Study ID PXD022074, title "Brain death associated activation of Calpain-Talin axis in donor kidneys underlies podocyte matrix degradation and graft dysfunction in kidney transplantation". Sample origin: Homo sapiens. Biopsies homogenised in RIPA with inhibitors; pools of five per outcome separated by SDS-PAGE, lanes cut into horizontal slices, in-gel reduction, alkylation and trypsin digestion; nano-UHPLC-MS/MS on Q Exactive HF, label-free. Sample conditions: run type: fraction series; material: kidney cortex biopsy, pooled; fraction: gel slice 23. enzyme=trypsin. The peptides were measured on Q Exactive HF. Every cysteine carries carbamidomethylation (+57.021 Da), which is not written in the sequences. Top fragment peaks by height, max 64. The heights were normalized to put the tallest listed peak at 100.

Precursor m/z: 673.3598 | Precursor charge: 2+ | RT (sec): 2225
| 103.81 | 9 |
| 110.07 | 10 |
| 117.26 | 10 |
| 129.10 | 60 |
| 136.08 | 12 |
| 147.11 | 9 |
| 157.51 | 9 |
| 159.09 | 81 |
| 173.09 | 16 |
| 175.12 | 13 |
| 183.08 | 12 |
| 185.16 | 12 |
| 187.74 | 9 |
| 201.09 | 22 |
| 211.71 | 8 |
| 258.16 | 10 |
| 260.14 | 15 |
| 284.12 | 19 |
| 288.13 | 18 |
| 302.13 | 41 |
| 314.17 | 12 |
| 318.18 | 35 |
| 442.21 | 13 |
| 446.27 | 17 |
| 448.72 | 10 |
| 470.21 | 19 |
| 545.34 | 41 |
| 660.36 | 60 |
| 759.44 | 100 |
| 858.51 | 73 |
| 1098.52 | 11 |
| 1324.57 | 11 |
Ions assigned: {"y1": 147.11, "y3": 318.18, "y4": 446.27, "y5": 545.34, "y6": 660.36, "y7": 759.44, "y8": 858.51, "b2": 201.09, "b3": 302.13, "y1-H2O": 129.10, "b2-H2O": 183.08, "b3-H2O": 284.12, "b4-H2O": 470.21, "a2": 173.09, "internal TW-CO": 260.14, "internal TW": 288.13, "internal VVD": 314.17, "imm. W": 159.09}
Call: EATWVVDVKNGK, probability 99%
Formula: C60H96N16O19; Monoisotopic mass: 1344.7038 Da; Intensity explained: 82%; Bond coverage: 9 of 11; Protein match: Sterol carrier protein 2 (SCP2, P22307); Protein positions: 471-482